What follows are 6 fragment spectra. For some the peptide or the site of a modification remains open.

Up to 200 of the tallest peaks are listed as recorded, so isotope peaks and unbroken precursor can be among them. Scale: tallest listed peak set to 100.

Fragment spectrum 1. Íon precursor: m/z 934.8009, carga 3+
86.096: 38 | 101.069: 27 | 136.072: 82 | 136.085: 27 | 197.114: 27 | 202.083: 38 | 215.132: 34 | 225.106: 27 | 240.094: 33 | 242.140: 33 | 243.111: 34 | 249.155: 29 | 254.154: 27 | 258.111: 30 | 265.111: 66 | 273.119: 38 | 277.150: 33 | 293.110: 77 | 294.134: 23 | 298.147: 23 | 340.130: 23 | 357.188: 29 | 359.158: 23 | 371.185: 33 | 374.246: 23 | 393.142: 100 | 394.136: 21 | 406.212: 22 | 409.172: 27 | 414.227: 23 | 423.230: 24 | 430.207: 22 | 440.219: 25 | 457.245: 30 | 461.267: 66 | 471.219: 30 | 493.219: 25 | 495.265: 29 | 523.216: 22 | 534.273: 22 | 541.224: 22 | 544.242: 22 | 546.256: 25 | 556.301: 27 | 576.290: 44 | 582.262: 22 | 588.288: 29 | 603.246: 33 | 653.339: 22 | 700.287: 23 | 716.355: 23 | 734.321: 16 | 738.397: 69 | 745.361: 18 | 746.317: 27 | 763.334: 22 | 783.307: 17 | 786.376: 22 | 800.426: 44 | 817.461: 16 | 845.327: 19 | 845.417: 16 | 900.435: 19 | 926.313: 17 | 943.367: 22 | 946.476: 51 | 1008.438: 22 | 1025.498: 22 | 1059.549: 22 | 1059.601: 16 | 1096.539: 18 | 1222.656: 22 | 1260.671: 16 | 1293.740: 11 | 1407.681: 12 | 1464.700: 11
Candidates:
1. YELQNDYVVLTGNAYLEQLDSNIK	90%
Order not shown by the fragments: Y1-E2, L3-D6, Y7-T11, N13-A14, E17-L19, N22-K24
Fragment matches:
imm L/I	86.096
imm Q	101.069
imm Y	136.072
a2	265.111
b2	293.110
y3	374.246
y4	461.267
y5	576.290
b6	763.334
y7-NH3	800.426
y8	946.476
b8-NH3	1008.438
y9	1059.549
y10	1222.656
y12	1407.681
y13	1464.700

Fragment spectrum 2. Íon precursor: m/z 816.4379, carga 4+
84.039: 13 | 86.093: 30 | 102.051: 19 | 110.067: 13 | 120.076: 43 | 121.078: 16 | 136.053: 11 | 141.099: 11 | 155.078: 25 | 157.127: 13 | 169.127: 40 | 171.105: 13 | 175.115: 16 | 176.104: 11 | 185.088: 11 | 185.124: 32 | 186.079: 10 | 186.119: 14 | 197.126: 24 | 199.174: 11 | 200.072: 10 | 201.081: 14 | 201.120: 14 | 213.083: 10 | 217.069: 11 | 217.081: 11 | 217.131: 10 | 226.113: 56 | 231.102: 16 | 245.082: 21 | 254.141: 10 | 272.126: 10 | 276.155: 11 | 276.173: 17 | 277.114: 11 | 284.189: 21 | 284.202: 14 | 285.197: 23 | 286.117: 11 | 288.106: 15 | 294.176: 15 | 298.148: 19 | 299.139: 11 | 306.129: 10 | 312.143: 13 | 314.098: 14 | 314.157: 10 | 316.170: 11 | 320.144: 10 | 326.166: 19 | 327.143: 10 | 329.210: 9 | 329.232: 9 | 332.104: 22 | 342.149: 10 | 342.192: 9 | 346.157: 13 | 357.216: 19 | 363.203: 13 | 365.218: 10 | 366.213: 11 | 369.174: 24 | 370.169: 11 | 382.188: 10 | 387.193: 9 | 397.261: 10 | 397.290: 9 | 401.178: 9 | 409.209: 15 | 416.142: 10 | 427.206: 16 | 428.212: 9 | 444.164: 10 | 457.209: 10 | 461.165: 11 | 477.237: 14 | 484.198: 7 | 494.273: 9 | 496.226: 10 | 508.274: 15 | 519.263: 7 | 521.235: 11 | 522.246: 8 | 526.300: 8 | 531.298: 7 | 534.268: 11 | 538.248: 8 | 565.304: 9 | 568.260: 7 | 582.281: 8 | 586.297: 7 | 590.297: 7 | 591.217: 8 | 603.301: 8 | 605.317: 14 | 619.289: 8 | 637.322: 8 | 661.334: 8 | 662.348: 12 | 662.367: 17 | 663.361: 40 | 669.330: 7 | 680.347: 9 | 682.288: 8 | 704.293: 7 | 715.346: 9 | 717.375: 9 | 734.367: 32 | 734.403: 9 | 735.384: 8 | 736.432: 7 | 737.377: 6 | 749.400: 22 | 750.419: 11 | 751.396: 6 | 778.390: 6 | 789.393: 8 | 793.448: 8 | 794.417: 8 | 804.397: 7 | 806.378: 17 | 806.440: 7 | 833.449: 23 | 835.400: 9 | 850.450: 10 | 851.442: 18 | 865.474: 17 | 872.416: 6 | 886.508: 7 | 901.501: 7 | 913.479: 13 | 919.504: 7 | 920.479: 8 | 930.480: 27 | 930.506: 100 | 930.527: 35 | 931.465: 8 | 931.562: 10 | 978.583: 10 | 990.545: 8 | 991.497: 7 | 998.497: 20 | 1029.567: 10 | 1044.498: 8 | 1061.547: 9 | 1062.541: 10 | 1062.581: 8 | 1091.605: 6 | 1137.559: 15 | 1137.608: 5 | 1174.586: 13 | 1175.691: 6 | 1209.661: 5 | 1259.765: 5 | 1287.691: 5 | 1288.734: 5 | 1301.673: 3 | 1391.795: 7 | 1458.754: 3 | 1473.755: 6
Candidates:
1. ATAIFPVGGATGEHLAALLADEQVPVETVETR	60%
Fragment matches:
y2	276.173
b4	357.216
y3-H2O	387.193
y5	605.317
y6	734.367
y7	833.449
y8-NH3	913.479
y27+++	920.479
y8	930.480
y9	1029.567

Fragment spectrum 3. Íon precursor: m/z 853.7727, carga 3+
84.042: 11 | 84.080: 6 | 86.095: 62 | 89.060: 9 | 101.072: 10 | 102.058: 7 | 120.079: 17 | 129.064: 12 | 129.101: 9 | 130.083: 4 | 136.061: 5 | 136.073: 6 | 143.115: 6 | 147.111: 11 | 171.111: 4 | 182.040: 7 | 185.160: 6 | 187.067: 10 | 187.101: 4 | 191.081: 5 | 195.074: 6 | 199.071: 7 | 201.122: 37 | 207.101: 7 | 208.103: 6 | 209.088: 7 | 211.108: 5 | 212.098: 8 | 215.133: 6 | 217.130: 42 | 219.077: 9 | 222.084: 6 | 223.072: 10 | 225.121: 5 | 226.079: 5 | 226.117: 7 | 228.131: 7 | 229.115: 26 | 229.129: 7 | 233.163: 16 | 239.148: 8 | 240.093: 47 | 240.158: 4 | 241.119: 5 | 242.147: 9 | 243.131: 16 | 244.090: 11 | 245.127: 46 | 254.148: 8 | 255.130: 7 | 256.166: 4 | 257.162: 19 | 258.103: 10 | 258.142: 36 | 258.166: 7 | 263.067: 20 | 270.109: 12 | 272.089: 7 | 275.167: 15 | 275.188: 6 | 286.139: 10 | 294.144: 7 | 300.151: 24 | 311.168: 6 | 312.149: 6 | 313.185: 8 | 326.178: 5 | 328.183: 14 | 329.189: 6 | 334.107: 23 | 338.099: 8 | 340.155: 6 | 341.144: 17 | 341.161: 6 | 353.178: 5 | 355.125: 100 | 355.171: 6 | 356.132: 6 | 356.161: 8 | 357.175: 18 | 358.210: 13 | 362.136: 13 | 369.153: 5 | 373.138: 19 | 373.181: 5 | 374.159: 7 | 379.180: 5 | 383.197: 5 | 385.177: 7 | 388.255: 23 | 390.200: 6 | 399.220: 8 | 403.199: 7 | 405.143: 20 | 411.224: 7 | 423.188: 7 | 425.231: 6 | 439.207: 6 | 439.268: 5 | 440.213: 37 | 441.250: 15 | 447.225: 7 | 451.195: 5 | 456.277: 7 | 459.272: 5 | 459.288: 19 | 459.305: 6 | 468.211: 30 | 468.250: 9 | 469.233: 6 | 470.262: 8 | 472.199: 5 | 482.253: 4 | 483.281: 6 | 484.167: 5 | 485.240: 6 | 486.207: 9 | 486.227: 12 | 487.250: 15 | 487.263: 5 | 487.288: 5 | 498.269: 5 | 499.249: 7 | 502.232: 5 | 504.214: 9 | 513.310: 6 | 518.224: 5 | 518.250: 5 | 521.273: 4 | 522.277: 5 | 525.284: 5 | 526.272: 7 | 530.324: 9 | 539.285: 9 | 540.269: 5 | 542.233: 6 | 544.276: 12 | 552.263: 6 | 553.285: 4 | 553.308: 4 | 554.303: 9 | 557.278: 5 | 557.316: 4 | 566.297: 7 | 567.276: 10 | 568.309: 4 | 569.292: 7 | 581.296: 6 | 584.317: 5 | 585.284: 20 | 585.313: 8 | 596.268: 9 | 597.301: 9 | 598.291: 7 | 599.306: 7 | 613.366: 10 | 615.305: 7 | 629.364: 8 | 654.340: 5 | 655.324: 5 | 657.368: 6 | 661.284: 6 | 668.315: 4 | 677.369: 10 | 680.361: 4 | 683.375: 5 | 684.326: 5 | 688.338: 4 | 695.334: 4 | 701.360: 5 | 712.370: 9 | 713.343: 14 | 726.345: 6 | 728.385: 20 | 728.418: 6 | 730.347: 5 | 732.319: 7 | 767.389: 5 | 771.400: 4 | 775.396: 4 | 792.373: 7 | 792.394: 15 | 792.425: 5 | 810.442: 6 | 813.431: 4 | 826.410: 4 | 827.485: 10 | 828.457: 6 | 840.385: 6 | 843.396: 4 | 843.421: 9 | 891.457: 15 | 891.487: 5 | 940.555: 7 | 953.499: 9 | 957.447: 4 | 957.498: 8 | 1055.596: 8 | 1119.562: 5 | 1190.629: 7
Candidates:
1. EQDLVQPFIEGLADIVDM(+15.99)AAIQK	99%
Order not shown by the fragments: E1-Q2, P7-F8, I9-A13, D14-I15
Fragment matches:
imm K-NH3	84.080
imm L/I	86.095
imm Q	101.072
imm F	120.079
y1-H2O	129.101
y1-NH3	130.083
y1	147.111
b2-H2O	240.093
internal GLA	242.147
internal AAI	256.166
y2-H2O	257.162
b2	258.103
y2-NH3	258.142
y2-H2O iso1	258.166
y2	275.167
internal IEG	300.151
internal AIQ	313.185
internal DLV	328.183
internal DLV iso1	329.189
internal DM(+15.99)A	334.107
b3-H2O	355.125
b3-H2O iso1	356.132
internal QDL	357.175
internal PFI	358.210
internal VDM(+15.99)	362.136
b3	373.138
y3	388.255
internal FIE	390.200
internal ADIV	399.220
internal M(+15.99)AAI	403.199
internal DM(+15.99)AA	405.143
internal FIEG	447.225
y4	459.288
b4-H2O	468.211
b4	486.227
internal PFIE	487.250
y5-NH3	513.310
y5	530.324
internal PFIEG	544.276
b5-H2O	567.276
b5	585.284
y6-CH4SO	613.366
y6	677.369
b6-H2O	695.334
b6	713.343
y7-CH4SO	728.385
y7	792.394
y8	891.457
b8	957.447
y10	1119.562

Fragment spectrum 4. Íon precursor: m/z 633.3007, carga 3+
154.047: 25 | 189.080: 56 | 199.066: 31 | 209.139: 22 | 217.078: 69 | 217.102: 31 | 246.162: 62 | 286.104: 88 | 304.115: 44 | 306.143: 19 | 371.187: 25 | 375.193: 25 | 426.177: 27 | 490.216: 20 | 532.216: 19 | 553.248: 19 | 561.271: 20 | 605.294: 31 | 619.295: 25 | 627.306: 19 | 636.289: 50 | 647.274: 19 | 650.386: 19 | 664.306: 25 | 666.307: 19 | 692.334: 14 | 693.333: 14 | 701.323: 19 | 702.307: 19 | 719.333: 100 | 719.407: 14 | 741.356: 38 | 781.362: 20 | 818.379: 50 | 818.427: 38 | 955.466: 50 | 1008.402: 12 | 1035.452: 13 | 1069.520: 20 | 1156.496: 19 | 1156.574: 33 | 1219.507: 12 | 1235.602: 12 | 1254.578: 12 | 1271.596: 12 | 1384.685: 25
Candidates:
1. SESLPLDSNHVNTEEAR	99%
Protein match: Aspartate--tRNA ligase (aspS, A6TB35) | Protein positions: 105-121 | Protein's organism: Klebsiella pneumoniae | Order not shown by the fragments: S1-E2, P5-L6, D7-S8, H10-V11, T13-E14, E15-R17
Fragment matches:
b2	217.078
b3-H2O	286.104
b3	304.115
y3	375.193
y5	605.294
precursor-H2O+++	627.306
y11++	636.289
internal PLDSNH	664.306
y6-H2O	701.323
y6-NH3	702.307
y6	719.333
y13++	741.356
b15-NH3++	818.379
y8	955.466
y9	1069.520

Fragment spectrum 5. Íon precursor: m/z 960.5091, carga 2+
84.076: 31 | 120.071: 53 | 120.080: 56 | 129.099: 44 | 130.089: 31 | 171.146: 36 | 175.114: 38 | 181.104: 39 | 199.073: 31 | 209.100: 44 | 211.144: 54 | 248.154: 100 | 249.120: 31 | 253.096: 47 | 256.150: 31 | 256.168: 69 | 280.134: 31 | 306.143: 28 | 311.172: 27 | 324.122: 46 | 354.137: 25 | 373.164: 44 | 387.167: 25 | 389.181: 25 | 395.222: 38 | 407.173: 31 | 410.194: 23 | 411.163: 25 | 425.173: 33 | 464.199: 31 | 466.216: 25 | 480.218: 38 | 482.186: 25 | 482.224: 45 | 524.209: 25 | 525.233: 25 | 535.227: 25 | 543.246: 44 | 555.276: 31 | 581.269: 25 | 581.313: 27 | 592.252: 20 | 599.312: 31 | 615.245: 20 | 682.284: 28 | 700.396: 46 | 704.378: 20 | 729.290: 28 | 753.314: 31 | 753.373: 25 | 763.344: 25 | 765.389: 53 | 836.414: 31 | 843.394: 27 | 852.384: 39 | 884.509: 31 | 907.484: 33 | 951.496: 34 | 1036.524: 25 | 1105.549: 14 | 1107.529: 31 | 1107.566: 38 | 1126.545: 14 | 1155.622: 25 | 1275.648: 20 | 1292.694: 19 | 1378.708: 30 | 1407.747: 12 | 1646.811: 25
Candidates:
1. GVVVGTDHAAEAITGFFTK	90%
Order not shown by the fragments: G1-V3, V4-H8, A10-E11, I13-T14, F17-K19
Fragment matches:
imm F	120.080
y1-NH3	130.089
b3	256.168
internal TGF	306.143
y3	395.222
internal GTDH	411.163
y5-H2O	581.313
y5	599.312
b8	765.389
b9	836.414
precursor-H2O++	951.496
b11	1036.524
b12	1107.529
y11	1155.622
y12-NH3	1275.648
b15	1378.708
y16-H2O	1646.811

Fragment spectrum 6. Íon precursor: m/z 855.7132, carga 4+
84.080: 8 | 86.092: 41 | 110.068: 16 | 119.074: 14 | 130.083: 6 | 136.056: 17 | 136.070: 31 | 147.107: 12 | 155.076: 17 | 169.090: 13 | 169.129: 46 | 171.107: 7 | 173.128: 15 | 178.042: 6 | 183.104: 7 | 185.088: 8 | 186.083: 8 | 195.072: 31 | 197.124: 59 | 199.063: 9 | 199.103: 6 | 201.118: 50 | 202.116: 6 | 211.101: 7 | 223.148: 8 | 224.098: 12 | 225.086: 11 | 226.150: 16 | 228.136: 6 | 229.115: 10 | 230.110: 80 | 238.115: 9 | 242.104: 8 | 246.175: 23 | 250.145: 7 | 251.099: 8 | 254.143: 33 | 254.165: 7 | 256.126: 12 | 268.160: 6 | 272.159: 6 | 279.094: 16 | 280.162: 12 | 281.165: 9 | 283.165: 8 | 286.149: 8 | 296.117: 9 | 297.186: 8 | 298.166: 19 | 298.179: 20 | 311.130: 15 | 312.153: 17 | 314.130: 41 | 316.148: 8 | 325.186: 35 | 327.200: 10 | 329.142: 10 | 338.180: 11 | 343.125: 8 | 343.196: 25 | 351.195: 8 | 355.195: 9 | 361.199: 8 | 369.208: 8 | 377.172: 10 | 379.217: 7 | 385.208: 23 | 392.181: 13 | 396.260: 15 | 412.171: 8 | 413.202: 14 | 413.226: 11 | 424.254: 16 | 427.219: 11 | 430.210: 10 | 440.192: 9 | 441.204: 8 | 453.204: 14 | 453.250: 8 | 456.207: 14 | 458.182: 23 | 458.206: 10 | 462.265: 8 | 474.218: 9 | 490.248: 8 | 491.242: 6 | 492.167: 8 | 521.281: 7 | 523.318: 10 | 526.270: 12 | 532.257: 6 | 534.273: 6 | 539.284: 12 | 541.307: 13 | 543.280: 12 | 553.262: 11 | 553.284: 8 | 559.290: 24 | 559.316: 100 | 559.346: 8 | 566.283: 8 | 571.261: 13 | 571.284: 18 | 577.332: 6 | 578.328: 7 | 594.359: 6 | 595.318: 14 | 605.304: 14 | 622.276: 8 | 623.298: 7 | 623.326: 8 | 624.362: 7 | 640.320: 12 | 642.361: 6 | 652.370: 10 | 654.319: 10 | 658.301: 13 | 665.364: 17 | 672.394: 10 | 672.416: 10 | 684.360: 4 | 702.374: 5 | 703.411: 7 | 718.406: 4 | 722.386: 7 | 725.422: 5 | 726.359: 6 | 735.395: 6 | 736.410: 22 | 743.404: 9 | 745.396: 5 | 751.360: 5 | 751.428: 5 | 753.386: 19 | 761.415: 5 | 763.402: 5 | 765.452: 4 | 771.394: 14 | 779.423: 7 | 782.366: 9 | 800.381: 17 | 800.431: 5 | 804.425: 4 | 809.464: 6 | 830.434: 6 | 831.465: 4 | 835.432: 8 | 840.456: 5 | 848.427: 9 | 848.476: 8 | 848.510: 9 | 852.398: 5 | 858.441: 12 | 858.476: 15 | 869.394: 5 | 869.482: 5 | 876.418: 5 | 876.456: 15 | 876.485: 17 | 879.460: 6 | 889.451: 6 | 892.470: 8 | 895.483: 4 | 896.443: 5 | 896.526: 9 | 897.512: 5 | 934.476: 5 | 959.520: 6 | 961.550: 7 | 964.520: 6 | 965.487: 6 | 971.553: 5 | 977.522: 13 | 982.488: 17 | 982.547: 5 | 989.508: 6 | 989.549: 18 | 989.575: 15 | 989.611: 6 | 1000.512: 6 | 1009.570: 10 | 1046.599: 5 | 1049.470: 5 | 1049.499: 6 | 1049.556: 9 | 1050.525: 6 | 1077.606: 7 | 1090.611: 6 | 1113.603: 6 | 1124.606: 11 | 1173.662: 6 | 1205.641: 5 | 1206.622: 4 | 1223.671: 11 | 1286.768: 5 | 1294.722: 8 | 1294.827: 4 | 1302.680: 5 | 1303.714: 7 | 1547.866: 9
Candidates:
1. TQLPSGSELSLYDIAPVTPGVAVDLSHIPTDVK	90%
Protein match: Malate dehydrogenase (mdh, A6TEQ3) | Protein positions: 22-54 | Protein's organism: Klebsiella pneumoniae | Order not shown by the fragments: T1-Q2, P4-E8, L9-S10, Y12-T18, P19-V21, L25-S26, T30-K33
Fragment matches:
imm K-NH3	84.080
internal GVA	228.136
b2	230.110
y5++	280.162
internal LPS	298.179
b3-H2O	325.186
b3	343.196
internal VAVD	385.208
internal LYD	392.181
internal IPTD	427.219
y4	462.265
internal PGVAVD	539.284
y5-H2O	541.307
y5	559.316
b7-NH3	654.319
y6	672.394
b8-H2O	782.366
b8	800.381
y7	809.464
y8-NH3	879.460
b9-NH3	896.443
b10-H2O	982.488
b10	1000.512
y9	1009.570
b11	1113.603
y10	1124.606
y11-H2O	1205.641
y11-NH3	1206.622
y11	1223.671
y12	1294.722
y15	1547.866

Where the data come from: The specimen is from Klebsiella pneumoniae. The proteins underwent trypsin digestion. Mass spectrometer used: TripleTOF 5600.